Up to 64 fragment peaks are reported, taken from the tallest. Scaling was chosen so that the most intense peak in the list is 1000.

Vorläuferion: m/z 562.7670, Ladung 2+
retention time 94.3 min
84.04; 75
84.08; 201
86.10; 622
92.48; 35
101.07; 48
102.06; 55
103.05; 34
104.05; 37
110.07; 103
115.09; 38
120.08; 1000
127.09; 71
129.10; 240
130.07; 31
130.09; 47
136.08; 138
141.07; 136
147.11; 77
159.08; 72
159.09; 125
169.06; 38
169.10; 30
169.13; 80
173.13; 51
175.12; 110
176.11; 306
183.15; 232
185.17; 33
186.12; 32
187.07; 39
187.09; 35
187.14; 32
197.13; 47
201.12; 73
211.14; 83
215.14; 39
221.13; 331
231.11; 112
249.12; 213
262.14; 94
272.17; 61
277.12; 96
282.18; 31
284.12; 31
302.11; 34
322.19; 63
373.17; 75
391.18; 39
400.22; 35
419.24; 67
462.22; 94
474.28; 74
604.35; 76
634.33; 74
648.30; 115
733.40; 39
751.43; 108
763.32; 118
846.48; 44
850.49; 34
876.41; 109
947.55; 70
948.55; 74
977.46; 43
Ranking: {"FTLDWAEDK": 0.99}
Modified residues: none; Molecular formula: C52H73N11O17; Monoisotopic mass: 1123.5186 Da; Precursor error: +0.8 ppm; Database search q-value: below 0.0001; Precursor neutral mass: 1123.519 Da; Residues whose order the peaks leave open: none
Matched peaks:
y1: 147.11
y2: 262.14
y3: 391.18
y4: 462.22
y5: 648.30
y6: 763.32
y7: 876.41
y8: 977.46
b2: 249.12
y1-H2O: 129.10
y1-NH3: 130.09
y3-H2O: 373.17
b2-H2O: 231.11
a2: 221.13
internal TL-CO: 187.14
internal TL-H2O: 197.13
internal TL: 215.14
internal DW: 302.11
E-H2O immonium: 84.04
K-NH3 immonium: 84.08
L/I immonium: 86.10
E immonium: 102.06
F immonium: 120.08
W immonium: 159.09

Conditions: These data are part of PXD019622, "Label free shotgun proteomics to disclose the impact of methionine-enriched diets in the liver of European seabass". In terms of species, the sample is from Dicentrarchus labrax. Experimental condition: material: liver; time: 85 days of feeding. Digestion enzyme: trypsin. Mass spectrometer used: Q Exactive.